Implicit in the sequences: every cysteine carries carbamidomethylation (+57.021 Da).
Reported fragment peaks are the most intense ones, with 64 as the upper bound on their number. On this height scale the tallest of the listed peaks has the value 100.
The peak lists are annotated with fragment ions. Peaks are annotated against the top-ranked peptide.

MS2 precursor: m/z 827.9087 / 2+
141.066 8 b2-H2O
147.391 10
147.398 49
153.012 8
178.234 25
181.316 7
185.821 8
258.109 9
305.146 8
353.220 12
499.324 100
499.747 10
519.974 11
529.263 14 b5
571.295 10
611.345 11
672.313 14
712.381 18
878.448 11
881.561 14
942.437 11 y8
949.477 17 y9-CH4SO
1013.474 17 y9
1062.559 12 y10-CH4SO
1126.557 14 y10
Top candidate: ASEQLLANGVQSYM[+15.9949]K, 90%
Modified residues: oxidation on M14
Chemical formula: C70H115N19O25S
Mass error: -0.2 ppm
Explained intensity: 22%
Bond coverage: 3 of 14
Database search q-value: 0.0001
Residues whose order the peaks leave open: A1-L5, N8-K15

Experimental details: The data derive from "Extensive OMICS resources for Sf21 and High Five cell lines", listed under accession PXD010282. The study's record names Spodoptera frugiperda and Trichoplusia ni. Sample details: strain: High Five; material: cells; extract: tryptic peptides, high pH reversed-phase prefractionated; method: MaxQuant Andromeda peak list, HCD FTMS. Proteins were cut into peptides with trypsin. Fragments with a clear isotope pattern were recalculated as singly charged ions.